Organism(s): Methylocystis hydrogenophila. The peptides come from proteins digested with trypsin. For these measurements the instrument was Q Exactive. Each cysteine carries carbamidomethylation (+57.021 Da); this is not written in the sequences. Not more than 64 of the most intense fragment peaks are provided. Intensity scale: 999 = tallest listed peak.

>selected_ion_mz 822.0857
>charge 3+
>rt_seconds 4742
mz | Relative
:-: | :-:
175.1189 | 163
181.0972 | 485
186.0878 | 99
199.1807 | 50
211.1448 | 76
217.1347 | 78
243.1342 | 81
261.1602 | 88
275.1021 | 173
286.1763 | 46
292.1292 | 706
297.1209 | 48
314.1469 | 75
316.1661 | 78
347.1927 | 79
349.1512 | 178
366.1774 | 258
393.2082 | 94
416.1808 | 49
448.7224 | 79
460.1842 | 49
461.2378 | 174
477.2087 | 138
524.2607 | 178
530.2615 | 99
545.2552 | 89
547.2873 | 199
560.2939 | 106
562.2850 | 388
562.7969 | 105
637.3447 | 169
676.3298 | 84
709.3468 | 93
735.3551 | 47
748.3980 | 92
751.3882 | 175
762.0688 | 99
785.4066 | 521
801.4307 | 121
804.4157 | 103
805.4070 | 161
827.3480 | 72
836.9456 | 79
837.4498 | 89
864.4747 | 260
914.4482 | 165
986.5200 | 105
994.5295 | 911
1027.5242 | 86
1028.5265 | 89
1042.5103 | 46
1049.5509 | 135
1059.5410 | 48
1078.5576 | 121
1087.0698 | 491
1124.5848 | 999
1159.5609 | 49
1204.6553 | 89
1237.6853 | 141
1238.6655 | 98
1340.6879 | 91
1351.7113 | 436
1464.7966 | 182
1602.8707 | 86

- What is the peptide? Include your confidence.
  1. YQGQPFAAHINLPIEPQHFTR (confident)

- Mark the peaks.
  y1 175.1189, y4 560.2939, y6 785.4066, y6^2 393.2082, y7 914.4482, y8 1027.5242, y9 1124.5848, y9^2 562.7969, y11 1351.7113, y12 1464.7966, y13^2 801.4307, y14^2 836.9456, y17^2 994.5295, y19^2 1087.0698, b2 292.1292, b3 349.1512, b4 477.2087, y7-H2O^2 448.7224, y18-H2O^2 1049.5509, y19-NH3^2 1078.5576, b2-NH3 275.1021, b4-NH3 460.1842, QG internal 186.0878, LP internal 211.1448, IE internal 243.1342, QGQ internal 314.1469, PFA internal 316.1661, PFAAH internal 524.2607, PFAAHI internal 637.3447, y14^2+i 837.4498, y8+i 1028.5265

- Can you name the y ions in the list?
  y1, y4, y6, y7, y8, y9, y11, y12, y13, y14, y17 and y19.

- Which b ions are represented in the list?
  b2, b3 and b4.

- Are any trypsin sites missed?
  No, none.

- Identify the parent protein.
  Group III truncated hemoglobin (EHO51_16520, A0A3G8M894, Methylocystis rosea), residues 69 to 89; number of other genes with the same peptide: 1.